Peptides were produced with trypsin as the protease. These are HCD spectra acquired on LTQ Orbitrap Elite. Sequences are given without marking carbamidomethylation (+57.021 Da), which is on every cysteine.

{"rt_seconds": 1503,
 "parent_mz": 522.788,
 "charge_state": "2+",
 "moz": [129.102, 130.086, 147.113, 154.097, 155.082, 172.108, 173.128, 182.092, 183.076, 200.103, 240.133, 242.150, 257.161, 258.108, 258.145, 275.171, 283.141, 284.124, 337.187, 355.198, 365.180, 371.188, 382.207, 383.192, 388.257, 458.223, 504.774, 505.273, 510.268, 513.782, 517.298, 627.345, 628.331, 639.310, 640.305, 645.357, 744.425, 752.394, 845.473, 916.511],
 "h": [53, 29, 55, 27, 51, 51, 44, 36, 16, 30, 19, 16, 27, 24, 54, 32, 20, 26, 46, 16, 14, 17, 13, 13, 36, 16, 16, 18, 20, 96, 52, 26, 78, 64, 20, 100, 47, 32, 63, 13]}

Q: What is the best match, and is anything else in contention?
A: QATVQELQK (very strong)

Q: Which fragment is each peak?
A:
y1-H2O: 129.102
y1-NH3: 130.086
y1: 147.113
a2: 172.108
b2-H2O: 182.092
b2-NH3: 183.076
b2: 200.103
int(LQ): 242.150
y2-H2O: 257.161
int(QE): 258.108
y2-NH3: 258.145
y2: 275.171
b3-H2O: 283.141
b3-NH3: 284.124
b4-H2O: 382.207
b4-NH3: 383.192
y3: 388.257
int(TVQE): 458.223
b5-H2O: 510.268
precursor-H2O^2: 513.782
y4: 517.298
y5-H2O: 627.345
y5-NH3: 628.331
b6-H2O: 639.310
y5: 645.357
y6: 744.425
b7-H2O: 752.394
y7: 845.473
y8: 916.511

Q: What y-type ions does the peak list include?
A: y1, y2, y3, y4, y5, y6, y7 and y8.

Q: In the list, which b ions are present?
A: b2.

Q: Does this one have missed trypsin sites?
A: It has none.